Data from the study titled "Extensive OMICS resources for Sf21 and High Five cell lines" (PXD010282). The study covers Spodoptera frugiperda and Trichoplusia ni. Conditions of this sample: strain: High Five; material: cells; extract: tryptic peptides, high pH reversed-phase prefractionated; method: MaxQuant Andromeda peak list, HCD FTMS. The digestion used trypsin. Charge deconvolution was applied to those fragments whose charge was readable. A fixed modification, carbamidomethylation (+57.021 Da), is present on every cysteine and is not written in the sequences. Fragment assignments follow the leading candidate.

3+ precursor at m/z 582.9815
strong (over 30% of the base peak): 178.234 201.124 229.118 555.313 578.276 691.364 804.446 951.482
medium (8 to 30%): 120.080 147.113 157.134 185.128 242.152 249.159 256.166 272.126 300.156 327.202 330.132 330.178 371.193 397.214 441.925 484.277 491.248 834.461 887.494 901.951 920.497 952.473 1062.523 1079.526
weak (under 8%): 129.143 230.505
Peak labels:
y1	147.113
y4	491.248
y5	578.276
y6	691.364
y7	804.446
y8	951.482
b2	229.118
b3	300.156
b4	371.193
b5	484.277
b6	555.313
y9-NH3	1062.523
a2	201.124
internal AI-CO	157.134
internal AI	185.128
internal IQ	242.152
internal AAI	256.166
internal EAA	272.126
internal AAIA	327.202
Peptide call: VEAAIAIQM(ox)LLSSQEK
Confidence: secure, 99%
Other contenders: none in contention
Mods: oxidation on M9; Calculated mass: 1745.9233 Da; Explained intensity: 77%; Cleavages seen: 11 of 15; Source protein: Importin-7 isoform X1 (LOC113508374, A0A7E5X1V3); Protein positions: 517-532; Species: Trichoplusia ni; Neutral mass: 1745.923 Da; Order not shown by the fragments: V1-E2, I7-Q8, S13-E15